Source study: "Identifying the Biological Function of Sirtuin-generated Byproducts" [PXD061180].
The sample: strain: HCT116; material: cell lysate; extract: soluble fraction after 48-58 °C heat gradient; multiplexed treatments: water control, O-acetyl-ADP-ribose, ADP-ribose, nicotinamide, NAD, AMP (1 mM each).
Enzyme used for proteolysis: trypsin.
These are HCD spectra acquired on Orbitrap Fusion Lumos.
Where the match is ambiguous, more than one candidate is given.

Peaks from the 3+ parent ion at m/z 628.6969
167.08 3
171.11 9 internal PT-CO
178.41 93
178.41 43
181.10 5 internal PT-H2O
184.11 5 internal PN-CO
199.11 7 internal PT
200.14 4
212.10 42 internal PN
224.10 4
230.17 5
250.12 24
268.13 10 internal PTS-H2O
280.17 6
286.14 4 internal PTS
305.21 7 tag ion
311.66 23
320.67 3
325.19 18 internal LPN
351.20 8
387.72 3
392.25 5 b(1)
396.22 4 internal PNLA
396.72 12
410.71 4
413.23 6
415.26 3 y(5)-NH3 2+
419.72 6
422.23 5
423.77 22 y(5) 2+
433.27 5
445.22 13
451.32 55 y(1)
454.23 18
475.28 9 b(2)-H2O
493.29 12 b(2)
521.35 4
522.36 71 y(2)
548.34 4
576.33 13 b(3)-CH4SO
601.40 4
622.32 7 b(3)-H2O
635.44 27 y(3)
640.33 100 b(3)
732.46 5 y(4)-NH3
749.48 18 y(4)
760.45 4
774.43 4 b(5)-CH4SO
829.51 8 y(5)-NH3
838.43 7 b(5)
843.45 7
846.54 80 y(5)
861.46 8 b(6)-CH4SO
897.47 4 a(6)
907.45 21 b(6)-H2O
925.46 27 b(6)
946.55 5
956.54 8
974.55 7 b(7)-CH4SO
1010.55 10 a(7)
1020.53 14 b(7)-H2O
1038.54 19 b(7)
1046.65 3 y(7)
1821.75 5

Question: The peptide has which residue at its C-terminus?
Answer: The residue is lysine (K).

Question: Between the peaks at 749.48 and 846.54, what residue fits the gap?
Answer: The spacing of 97.06 matches proline (P), whose residue mass is 97.05.

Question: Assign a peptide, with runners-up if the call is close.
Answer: (+304.21)-STM(+15.99)PTSLPNLAK(+304.21)
Assignment confidence: confident

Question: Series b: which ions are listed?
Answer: b1, b2, b3, b5, b6 and b7.